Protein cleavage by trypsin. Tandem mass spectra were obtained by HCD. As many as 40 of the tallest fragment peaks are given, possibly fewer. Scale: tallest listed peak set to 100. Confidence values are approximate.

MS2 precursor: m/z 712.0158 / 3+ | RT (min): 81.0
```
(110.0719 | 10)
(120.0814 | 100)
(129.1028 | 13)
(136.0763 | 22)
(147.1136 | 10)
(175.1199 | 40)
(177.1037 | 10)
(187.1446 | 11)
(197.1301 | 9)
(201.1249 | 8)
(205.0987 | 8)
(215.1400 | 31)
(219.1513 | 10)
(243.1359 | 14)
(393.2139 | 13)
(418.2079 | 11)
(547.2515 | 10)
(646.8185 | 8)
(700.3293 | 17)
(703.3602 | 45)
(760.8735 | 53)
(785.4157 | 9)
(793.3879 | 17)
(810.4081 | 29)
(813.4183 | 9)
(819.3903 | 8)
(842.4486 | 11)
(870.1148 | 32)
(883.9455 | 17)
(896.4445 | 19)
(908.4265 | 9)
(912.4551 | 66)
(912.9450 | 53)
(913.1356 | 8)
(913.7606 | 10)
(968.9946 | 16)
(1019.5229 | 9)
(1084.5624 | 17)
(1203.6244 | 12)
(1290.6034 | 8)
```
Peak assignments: none made
Ranking: no reliable match
Precursor neutral mass: 2133.026 Da